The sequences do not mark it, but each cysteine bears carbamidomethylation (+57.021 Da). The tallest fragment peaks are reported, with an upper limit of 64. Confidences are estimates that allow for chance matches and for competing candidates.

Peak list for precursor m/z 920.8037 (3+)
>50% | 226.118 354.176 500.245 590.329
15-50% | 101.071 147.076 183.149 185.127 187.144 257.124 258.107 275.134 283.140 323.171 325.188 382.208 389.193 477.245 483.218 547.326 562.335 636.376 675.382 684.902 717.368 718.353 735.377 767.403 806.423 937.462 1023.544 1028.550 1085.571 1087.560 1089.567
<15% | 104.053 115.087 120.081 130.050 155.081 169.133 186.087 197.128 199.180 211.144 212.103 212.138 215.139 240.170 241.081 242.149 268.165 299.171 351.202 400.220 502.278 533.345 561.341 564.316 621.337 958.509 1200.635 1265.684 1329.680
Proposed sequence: PGQAPIGNPPVGPIGGMMPPQPGIPQQQ (90%)
Modified residues: none | Formula: C122H194N34O35S2 | Explained intensity: 59% | Bonds covered: 13 of 27 | Protein: BUB3-interacting and GLEBS motif-containing protein ZNF207 (ZNF207, O43670) | Residues: 389-416 | Order not fixed by the main ion series: P1-G2, P5-I6, P9-V11, P13-M18, P19-Q21, P22-I24, P25-Q26
Annotation: 147.076 [y1], 275.134 [y2], 500.245 [y4], 767.403 [y7], 1089.567 [y10], 155.081 [b2], 283.140 [b3], 354.176 [b4], 564.316 [b6], 621.337 [b7], 735.377 [b8], 1028.550 [b11], 1085.571 [b12], 130.050 [y1-NH3], 257.124 [y2-H2O], 258.107 [y2-NH3], 483.218 [y4-NH3], 717.368 [b8-H2O], 718.353 [b8-NH3], 268.165 [internal-PIG], 323.171 [internal-PPQ], 325.188 [internal-GPIG], 351.202 [internal-PPVG], 382.208 [internal-PIGN], 477.245 [internal-PPQPG], 561.341 [internal-PPVGPI], 590.329 [internal-PPQPGI], 101.071 [Imm-Q], 104.053 [Imm-M]

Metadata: Origin (species): Homo sapiens. Precursor fragmentation: HCD.